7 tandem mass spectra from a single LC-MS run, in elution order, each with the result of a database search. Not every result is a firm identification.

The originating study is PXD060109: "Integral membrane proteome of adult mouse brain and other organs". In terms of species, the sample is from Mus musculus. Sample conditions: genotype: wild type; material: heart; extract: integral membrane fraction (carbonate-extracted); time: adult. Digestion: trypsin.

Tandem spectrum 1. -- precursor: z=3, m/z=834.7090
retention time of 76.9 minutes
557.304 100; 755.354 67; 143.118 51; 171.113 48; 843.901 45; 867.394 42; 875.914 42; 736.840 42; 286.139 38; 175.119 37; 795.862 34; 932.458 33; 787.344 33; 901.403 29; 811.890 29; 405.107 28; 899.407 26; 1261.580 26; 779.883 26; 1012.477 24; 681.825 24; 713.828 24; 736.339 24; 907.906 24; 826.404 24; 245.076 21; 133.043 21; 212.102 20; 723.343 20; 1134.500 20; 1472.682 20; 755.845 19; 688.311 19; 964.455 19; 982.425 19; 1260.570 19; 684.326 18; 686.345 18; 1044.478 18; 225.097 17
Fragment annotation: y1 at 175.119, y5 at 557.304, y6 at 686.345, y13(2+) at 713.828, y14(2+) at 787.344, y16(2+) at 907.906, y17(2+) at 964.455, y18(2+) at 1044.478, b2 at 171.113, b3 at 286.139, y16-CH4SO(2+) at 875.914, y16-NH3(2+) at 899.407, y17-CH4SO(2+) at 932.458, y18-CH4SO(2+) at 1012.477, a2 at 143.118, internal DEC(cam) at 405.107, Imm-C(cam) at 133.043
Plausible peptides:
* VADEC(cam)IQIM(ox)GGMGFM(diox)KEPGVER - toss-up, 45%
* VADEC(cam)IQIM(ox)GGM(diox)GFMKEPGVER - long shot, 35%
The peaks do not settle the modification site.

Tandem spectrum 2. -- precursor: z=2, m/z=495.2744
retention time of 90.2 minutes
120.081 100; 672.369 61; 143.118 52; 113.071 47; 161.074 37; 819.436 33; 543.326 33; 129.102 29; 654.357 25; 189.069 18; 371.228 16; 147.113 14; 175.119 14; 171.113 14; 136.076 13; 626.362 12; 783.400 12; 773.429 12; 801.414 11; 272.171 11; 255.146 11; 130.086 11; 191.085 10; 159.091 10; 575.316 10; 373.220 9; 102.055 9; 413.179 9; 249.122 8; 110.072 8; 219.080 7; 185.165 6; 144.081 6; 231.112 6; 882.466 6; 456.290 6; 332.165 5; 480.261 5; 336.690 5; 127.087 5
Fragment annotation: no ion series assigned
Plausible peptides: unidentified

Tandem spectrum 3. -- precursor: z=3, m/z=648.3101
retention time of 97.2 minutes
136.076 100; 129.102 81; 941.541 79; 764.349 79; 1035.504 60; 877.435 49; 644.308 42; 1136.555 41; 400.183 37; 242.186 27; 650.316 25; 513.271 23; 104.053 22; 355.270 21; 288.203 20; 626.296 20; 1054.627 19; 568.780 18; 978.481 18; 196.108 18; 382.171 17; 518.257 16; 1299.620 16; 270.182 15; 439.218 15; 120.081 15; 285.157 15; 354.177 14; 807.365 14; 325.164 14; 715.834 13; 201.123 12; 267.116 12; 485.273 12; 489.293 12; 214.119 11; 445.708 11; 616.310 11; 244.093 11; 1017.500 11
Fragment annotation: y3 at 489.293, y4(2+) at 325.164, y5 at 764.349, y6 at 877.435, y6(2+) at 439.218, y7 at 978.481, y8 at 1035.504, y8(2+) at 518.257, y9 at 1136.555, y9(2+) at 568.780, y10 at 1299.620, y10(2+) at 650.316, y11(2+) at 715.834, b2 at 214.119, b3 at 285.157, b4 at 400.183, b5 at 513.271, b6 at 644.308, b7 at 807.365, y8-H2O at 1017.500, b2-H2O at 196.108, b4-H2O at 382.171, b6-H2O at 626.296, b8-H2O(2+) at 445.708, a1 at 129.102, a5 at 485.273, a6 at 616.310, internal GAD at 244.093, Imm-M at 104.053, Imm-Y at 136.076
Plausible peptides:
* (fo)-KGADIMYTGTLDC(cam)WRK - very likely, 90%

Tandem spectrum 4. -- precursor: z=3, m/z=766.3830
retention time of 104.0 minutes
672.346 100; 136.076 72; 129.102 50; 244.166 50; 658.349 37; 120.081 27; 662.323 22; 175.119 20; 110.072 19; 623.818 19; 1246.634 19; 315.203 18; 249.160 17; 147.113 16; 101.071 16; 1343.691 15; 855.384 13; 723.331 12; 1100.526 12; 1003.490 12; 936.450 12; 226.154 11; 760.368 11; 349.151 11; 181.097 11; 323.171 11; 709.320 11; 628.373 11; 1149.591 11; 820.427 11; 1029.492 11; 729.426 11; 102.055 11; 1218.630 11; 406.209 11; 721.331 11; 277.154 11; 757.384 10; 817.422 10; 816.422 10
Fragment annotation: y1 at 147.113, y2 at 244.166, y3 at 315.203, y6 at 628.373, y11 at 1149.591, y12 at 1246.634, y12(2+) at 623.818, y13 at 1343.691, y13(2+) at 672.346, b2 at 277.154, b7 at 855.384, y1-H2O at 129.102, y2-H2O at 226.154, b6-H2O at 709.320, b8-H2O at 936.450, a2 at 249.160, internal PPGA at 323.171, internal GYQ at 349.151, Imm-Q at 101.071, Imm-E at 102.055, Imm-Y at 136.076
Plausible peptides:
* LYTEGYQVPPGAT(fo)YTAIEAPK - likely, 75%
* LYTEGYQVPPGATYT(fo)AIEAPK - long shot, 10%
The peaks do not settle the modification site.

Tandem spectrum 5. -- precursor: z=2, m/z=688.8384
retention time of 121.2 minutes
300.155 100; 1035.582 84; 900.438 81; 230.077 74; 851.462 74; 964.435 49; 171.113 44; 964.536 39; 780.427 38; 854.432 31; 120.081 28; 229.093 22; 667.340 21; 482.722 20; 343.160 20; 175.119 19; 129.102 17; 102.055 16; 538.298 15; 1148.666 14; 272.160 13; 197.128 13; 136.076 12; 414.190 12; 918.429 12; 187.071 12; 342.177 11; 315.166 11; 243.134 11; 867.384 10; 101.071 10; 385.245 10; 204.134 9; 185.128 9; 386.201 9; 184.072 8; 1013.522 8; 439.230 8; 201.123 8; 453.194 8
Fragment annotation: y1 at 175.119, y3 at 453.194, y6 at 867.384, y7 at 964.435, y7(2+) at 482.722, b2 at 171.113, b3 at 300.155, y7-CH4SO at 900.438, y8-CH4SO at 1013.522, a3 at 272.160, Imm-E at 102.055
Plausible peptides:
* LGELPS(fo)WIM(ox)MR - toss-up, 45%
* LGELPS(fo)WIMM(ox)R - toss-up, 40%
The peaks do not settle the modification site.

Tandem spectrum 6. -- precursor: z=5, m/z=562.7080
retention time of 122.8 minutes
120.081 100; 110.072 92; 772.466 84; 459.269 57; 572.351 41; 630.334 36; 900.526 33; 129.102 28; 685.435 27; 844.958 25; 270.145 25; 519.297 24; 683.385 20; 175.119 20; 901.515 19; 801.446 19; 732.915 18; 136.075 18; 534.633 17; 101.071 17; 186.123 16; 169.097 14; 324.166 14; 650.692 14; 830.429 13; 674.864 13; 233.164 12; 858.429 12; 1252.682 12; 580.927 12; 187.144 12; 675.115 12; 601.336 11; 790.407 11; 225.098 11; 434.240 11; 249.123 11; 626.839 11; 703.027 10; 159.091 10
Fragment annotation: y1 at 175.119, y4 at 459.269, y5 at 572.351, y6 at 685.435, y7 at 772.466, y8 at 900.526, y9(2+) at 519.297, y11 at 1252.682, y11(2+) at 626.839, y12(2+) at 683.385, y13(2+) at 732.915, y14(2+) at 801.446, y14(3+) at 534.633, y15(2+) at 844.958, y16(3+) at 601.336, b6 at 790.407, y12-NH3(2+) at 674.864, a2 at 187.144, internal SH at 225.098, internal SHV at 324.166, internal TK(cam)F at 434.240, Imm-Q at 101.071, Imm-H at 110.072, Imm-F at 120.081
Plausible peptides:
* ITK(cam)FENAFLSHVISQHQSLLGNIR - toss-up, 55%
* (cam)-ITKFENAFLSHVISQHQSLLGNIR - long shot, 10%
The peaks do not settle the modification site.

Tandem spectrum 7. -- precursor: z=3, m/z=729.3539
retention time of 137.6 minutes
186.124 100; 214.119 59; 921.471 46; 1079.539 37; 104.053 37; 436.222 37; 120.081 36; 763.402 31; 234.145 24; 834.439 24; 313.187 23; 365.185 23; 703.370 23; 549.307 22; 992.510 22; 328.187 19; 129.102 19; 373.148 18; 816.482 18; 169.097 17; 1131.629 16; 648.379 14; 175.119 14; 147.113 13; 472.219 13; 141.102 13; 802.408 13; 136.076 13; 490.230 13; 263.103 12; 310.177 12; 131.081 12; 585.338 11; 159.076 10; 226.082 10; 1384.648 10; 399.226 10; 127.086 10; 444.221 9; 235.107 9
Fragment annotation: y1 at 147.113, y2 at 234.145, y3 at 365.185, y4 at 436.222, y5 at 549.307, y6 at 648.379, y7 at 763.402, y8 at 834.439, y9 at 921.471, y10 at 992.510, y11 at 1079.539, y14 at 1384.648, b2 at 214.119, b3 at 313.187, b7 at 802.408, y1-H2O at 129.102, a2 at 186.124, internal SA-CO at 131.081, internal SA at 159.076, internal DVL at 328.187, internal ADVL at 399.226, internal VS(fo)QF at 490.230, Imm-M at 104.053, Imm-F at 120.081
Plausible peptides:
* NVVS(fo)QFVSSMSASADVLAMSK - very likely, 85%